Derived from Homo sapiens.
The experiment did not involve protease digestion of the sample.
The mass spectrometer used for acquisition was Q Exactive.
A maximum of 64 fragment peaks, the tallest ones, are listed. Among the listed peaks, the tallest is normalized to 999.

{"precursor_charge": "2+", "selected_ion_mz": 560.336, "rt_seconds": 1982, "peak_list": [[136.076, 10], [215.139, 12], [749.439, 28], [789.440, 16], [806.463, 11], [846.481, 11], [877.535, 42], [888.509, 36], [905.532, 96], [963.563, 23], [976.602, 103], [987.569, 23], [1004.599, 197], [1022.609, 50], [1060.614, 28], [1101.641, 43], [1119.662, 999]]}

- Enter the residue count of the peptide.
  It contains 10 residues.

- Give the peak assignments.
  215.139 = y2 | 963.563 = y9 | 749.439 = b6 | 806.463 = b7 | 905.532 = b8 | 1004.599 = b9 | 789.440 = b7-NH3 | 888.509 = b8-NH3 | 987.569 = b9-NH3 | 877.535 = a8 | 976.602 = a9 | 1119.662 = precursor

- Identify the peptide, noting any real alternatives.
  * RPRLPEGVVP (99%)

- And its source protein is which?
  Large ribosomal subunit protein mL66 (MRPS18A, Q9NVS2), residues 132 to 141.

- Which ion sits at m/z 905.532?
  The ion at m/z 905.532 is b8, corresponding to the first 8 residues (RPRLPEGV), charge 1+.

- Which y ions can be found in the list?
  y2 and y9.

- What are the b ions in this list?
  b6, b7, b8 and b9.